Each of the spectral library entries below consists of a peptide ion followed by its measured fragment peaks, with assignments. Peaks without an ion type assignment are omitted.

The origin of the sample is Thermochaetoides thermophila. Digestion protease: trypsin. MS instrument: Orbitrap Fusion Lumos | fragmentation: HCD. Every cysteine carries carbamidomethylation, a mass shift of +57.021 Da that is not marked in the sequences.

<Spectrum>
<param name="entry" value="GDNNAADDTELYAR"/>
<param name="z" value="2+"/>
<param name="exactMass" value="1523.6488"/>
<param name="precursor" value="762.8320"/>
<m_z>229.092 230.077 246.155 269.087 287.099 300.129 384.115 392.192 401.142 409.219 455.152 472.178 522.303 526.189 651.346 752.392 849.411 867.420 964.436 982.447 1035.470 1053.484 1124.520 1221.545 1238.564</m_z>
<rel_int>10 3 14 3 2 4 8 2 5 14 10 11 14 4 9 26 4 30 5 63 5 100 33 3 8</rel_int>
<ion>"internal NN" "internal DN" "y2+" "b3-H2O+" "b3+" "internal NNA" "b4-NH3+" "y3-NH3+" "b4+" "y3+" "b5-NH3+" "b5+" "y4+" "b6-NH3+" "y5+" "y6+" "y7-H2O+" "y7+" "y8-H2O+" "y8+" "y9-H2O+" "y9+" "y10+" "y11-NH3+" "y11+"</ion>
</Spectrum>
Estimated confidence: very high, 99%

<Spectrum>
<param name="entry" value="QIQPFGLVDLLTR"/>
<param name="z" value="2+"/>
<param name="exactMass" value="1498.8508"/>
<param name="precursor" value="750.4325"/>
<m_z>214.154 224.139 225.123 242.150 302.151 318.178 352.198 353.181 370.208 502.334 597.298 617.362 620.855 716.429 741.427 829.513 886.536 1033.598 1130.655 1241.681 1258.714</m_z>
<rel_int>17 8 7 11 4 4 13 8 8 11 4 7 17 14 13 5 20 9 100 5 16</rel_int>
<ion>"a2+" "b2-H2O+" "b2-NH3+" "b2+" "internal PFG" "internal FGL" "b3-H2O+" "b3-NH3+" "b3+" "y4+" "b5-NH3+" "y5+" "y11-H2O++" "y6+" "precursor-H2O++" "y7+" "y8+" "y9+" "y10+" "y11-NH3+" "y11+"</ion>
</Spectrum>
Estimated confidence: very high, 99%

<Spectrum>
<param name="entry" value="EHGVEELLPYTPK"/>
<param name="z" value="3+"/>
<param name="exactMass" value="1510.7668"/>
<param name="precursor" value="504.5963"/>
<m_z>226.155 233.129 244.165 249.098 261.123 267.109 303.168 306.120 324.130 327.203 345.213 362.171 372.178 395.204 405.188 423.198 490.267 508.277 534.231 552.241 587.318 605.329 653.289 663.273 681.284 718.414 766.372 776.355 794.368 907.452</m_z>
<rel_int>6 6 41 3 12 10 33 4 6 4 12 16 4 4 6 8 4 7 7 10 13 100 4 20 53 9 9 12 61 4</rel_int>
<ion>"y2-H2O+" "internal PY-CO" "y2+" "b2-H2O+" "internal PY" "b2+" "y5++" "b3-H2O+" "b3+" "y3-H2O+" "y3+" "internal PYT" "internal EEL" "a4+" "b4-H2O+" "b4+" "y4-H2O+" "y4+" "b5-H2O+" "b5+" "y5-H2O+" "y5+" "a6+" "b6-H2O+" "b6+" "y6+" "a7+" "b7-H2O+" "b7+" "b8+"</ion>
</Spectrum>
Estimated confidence: very high, 99%

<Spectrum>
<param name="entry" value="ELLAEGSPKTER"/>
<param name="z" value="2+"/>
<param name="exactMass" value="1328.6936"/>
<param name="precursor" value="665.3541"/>
<m_z>185.127 201.086 215.138 243.133 338.205 356.216 427.253 443.220 487.745 544.290 600.832 630.355 656.345 717.391 774.406 885.442 903.448 974.486 1087.571</m_z>
<rel_int>10 7 41 70 21 26 9 9 18 36 15 43 50 16 80 11 74 100 39</rel_int>
<ion>"internal LA" "internal AE" "a2+" "b2+" "b3-H2O+" "b3+" "b4+" "y8-H2O++" "y9++" "y10++" "y11++" "y5+" "precursor-H2O++" "y6+" "y7+" "y8-H2O+" "y8+" "y9+" "y10+"</ion>
</Spectrum>
Estimated confidence: very high, 99%

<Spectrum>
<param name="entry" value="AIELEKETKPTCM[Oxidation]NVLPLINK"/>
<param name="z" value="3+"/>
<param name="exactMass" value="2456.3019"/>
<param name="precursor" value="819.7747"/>
<m_z>183.149 185.128 211.144 215.139 243.134 243.145 244.129 261.155 314.171 324.228 372.177 374.240 427.255 438.271 487.287 556.297 567.349 584.376 697.460 708.370 719.284 758.400 795.425 798.440 813.432 814.104 831.396 880.930 887.464 887.962 896.468 910.570 914.481 919.511 928.962 937.473 937.973 951.510 952.012 1007.525 1016.032 1072.575 1351.738 1415.733</m_z>
<rel_int>17 70 29 12 13 7 25 100 73 17 7 30 16 13 7 15 9 90 30 15 15 8 7 22 17 10 14 17 8 13 10 9 21 8 8 16 21 14 18 8 14 9 13 19</rel_int>
<ion>"internal LP-CO" "b2+" "internal LP" "internal IE-CO" "internal IE" "y2-H2O+" "y2-NH3+" "y2+" "b3+" "internal LPL" "internal ELE" "y3+" "b4+" "internal PLIN" "internal KETK" "b5+" "y5-NH3+" "y5+" "y6+" "y12++" "internal PTCM[Oxidation]NV" "y19+++" "b7-H2O+" "precursor-CH4SO+++" "b7+" "precursor-NH3+++" "b14++" "b15++" "y15++" "y15++ isotope" "b8-H2O+" "y8+" "b8+" "y16-CH4SO++" "b16-NH3++" "b16++" "b16++ isotope" "y16++" "y16++ isotope" "y17-NH3++" "y17++" "y18++" "y12-CH4SO+" "y12+"</ion>
</Spectrum>
Estimated confidence: very high, 99%